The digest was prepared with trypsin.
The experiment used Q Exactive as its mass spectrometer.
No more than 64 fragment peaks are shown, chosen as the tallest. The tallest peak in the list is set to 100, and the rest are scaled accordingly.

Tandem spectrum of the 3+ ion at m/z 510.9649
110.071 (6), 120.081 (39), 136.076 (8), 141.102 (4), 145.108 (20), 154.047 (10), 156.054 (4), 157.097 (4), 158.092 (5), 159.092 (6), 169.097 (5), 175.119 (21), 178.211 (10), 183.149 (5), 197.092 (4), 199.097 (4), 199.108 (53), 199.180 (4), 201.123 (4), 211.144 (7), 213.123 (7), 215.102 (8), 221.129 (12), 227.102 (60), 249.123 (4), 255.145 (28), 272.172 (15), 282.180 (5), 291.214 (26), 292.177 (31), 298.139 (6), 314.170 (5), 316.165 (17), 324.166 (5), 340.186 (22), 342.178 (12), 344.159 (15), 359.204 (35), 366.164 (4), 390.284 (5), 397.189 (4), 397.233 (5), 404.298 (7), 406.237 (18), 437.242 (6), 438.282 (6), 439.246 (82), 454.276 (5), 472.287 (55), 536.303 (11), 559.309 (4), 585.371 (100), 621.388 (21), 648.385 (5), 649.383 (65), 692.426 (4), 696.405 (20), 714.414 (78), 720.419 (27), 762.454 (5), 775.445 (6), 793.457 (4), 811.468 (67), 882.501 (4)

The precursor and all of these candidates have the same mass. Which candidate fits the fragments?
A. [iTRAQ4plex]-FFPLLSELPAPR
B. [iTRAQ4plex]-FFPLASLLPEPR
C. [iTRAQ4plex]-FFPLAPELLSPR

C, sequence [iTRAQ4plex]-FFPLAPELLSPR. Compare the matched b and y ions: 8 for A, 10 for B and 14 for C.

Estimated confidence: 0.99
Peaks accounted for: {"585.371": "y5", "439.246": "b2", "714.414": "y6", "811.468": "y7", "649.383": "b4", "227.102": "int(PE)", "472.287": "y4", "199.108": "int(PE-28)", "120.081": "immonium F", "359.204": "y3", "292.177": "b1", "255.145": "y2-17", "720.419": "b5", "340.186": "int(PEL)", "175.119": "y1", "621.388": "a4", "145.108": "intact tag", "696.405": "y6-18", "406.237": "y7^2", "272.172": "y2", "342.178": "y3-17", "536.303": "b3", "211.144": "int(PL)", "298.139": "int(APE)", "183.149": "int(PL-28)", "169.097": "int(AP)", "454.276": "y4-18", "282.180": "int(PLA)", "158.092": "y1-17", "397.233": "y7-18^2", "201.123": "int(LS)", "692.426": "a5", "793.457": "y7-18", "882.501": "y8", "141.102": "int(AP-28)"}